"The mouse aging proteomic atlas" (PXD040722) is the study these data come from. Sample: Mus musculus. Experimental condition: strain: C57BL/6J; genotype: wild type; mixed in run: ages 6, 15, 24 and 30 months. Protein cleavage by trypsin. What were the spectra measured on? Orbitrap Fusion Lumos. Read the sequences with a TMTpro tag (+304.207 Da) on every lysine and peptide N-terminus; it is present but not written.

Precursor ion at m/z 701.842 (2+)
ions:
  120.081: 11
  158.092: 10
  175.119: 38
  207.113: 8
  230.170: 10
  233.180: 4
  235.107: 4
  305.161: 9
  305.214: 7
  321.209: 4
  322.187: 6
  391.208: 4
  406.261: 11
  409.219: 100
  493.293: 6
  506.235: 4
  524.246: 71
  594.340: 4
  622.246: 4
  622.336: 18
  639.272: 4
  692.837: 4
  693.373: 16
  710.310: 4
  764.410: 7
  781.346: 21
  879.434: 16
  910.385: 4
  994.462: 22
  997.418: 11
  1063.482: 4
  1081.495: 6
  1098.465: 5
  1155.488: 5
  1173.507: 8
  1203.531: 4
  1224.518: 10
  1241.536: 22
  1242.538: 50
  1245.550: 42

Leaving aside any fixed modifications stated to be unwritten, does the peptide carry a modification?
Modifications to report: none.

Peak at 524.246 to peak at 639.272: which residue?
The gap amounts to 115.026; the matching residue is aspartate (D) at residue mass 115.027.

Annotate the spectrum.
mz,ion
175.119,y1 +R
322.187,y2 +F
409.219,y3 +S
524.246,y4 +D
639.272,y5 +D
710.310,y6 +A
781.346,y7 +A
910.385,y8 +E
997.418,y9 +S
406.261,b1 +T
493.293,b2 +S
622.336,b3 +E
693.373,b4 +A
764.410,b5 +A
879.434,b6 +D
994.462,b7 +D
1081.495,b8 +S
158.092,y1-NH3
305.161,y2-NH3
391.208,y3-H2O
506.235,y4-H2O
622.246,y5-NH3
1063.482,b8-H2O
594.340,a3
692.837,precursor-H2O^2
207.113,internal-SF-CO
235.107,internal-SF
120.081,immonium F
305.214,whole tag

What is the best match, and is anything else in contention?
TSEAADDSFR, very strong

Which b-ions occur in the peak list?
b1, b2, b3, b4, b5, b6, b7 and b8.

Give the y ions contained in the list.
y1, y2, y3, y4, y5, y6, y7, y8 and y9.

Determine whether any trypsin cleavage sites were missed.
None present.

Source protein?
Chondroitin sulfate proteoglycan 4 (Cspg4, Q8VHY0), residues 870 to 879.